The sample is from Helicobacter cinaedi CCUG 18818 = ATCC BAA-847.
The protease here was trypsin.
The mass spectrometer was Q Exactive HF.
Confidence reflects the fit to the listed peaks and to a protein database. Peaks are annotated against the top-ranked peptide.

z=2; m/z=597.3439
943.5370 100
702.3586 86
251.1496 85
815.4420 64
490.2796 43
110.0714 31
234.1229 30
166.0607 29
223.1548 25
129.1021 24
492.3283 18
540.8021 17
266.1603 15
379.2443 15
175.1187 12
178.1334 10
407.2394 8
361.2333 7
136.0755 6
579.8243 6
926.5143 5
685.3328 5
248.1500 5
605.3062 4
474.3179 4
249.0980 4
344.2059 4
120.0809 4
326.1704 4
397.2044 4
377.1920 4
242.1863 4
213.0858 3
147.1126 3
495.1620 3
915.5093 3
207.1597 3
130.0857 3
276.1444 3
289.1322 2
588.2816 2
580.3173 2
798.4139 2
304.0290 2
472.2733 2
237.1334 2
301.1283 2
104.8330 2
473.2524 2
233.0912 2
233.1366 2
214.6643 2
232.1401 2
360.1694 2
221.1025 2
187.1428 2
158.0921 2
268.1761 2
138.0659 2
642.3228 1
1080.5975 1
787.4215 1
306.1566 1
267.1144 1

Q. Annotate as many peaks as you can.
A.
175.1187  y1 +R
306.1566  y2 +M
377.1920  y3 +A
490.2796  y4 +I
605.3062  y5 +D
702.3586  y6 +P
815.4420  y7 +L
943.5370  y8 +K
472.2733  y8 2+
1080.5975  y9 +H
540.8021  y9 2+
251.1496  b2 +LH
379.2443  b3 +K
492.3283  b4 +L
158.0921  y1-NH3
289.1322  y2-NH3
360.1694  y3-NH3
473.2524  y4-NH3
588.2816  y5-NH3
685.3328  y6-NH3
798.4139  y7-NH3
926.5143  y8-NH3
233.1366  b2-H2O
361.2333  b3-H2O
474.3179  b4-H2O
223.1548  a2
213.0858  PD internal
242.1863  KL internal
266.1603  HK internal
326.1704  LPD internal
397.2044  PDIA internal
110.0714  H immonium

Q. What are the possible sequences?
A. LHKLPDIAMR
Conf.: 0.99

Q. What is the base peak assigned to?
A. That peak, m/z 943.5370, is y8: the last 8 residues (KLPDIAMR), charge 1+.